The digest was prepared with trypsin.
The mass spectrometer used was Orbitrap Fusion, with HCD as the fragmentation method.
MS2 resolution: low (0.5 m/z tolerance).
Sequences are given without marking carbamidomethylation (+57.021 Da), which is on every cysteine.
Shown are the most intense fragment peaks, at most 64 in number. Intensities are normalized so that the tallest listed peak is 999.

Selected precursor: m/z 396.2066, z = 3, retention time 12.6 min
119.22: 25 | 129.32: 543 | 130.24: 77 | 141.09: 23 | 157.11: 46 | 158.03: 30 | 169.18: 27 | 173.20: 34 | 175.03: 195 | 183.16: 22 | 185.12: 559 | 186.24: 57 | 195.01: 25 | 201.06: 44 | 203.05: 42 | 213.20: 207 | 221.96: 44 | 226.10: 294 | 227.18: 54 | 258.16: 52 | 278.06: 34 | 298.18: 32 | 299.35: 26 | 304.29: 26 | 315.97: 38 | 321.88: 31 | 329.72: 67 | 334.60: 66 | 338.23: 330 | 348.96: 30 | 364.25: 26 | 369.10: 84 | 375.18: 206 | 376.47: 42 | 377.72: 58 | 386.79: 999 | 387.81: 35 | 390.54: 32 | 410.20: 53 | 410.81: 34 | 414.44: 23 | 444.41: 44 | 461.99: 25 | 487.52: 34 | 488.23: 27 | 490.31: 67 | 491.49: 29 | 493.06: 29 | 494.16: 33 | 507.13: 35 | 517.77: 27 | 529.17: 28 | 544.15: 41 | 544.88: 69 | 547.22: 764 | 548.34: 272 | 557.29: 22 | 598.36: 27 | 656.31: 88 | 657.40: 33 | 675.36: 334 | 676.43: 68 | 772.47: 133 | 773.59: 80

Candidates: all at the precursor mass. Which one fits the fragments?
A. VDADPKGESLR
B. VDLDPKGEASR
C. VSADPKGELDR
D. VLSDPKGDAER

D, peptide VLSDPKGDAER.

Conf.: 99%
Fragment assignments: y1-H2O (157.11), y1 (175.03), a2 (185.12), b2 (213.20), y6+++ (226.10), y6++ (338.23), y3 (375.18), y7++ (386.79), y4 (490.31), y4 13C (491.49), y5 (547.22), y5 13C (548.34), y6 (675.36), y6 13C (676.43), y7 (772.47), y7 13C (773.59)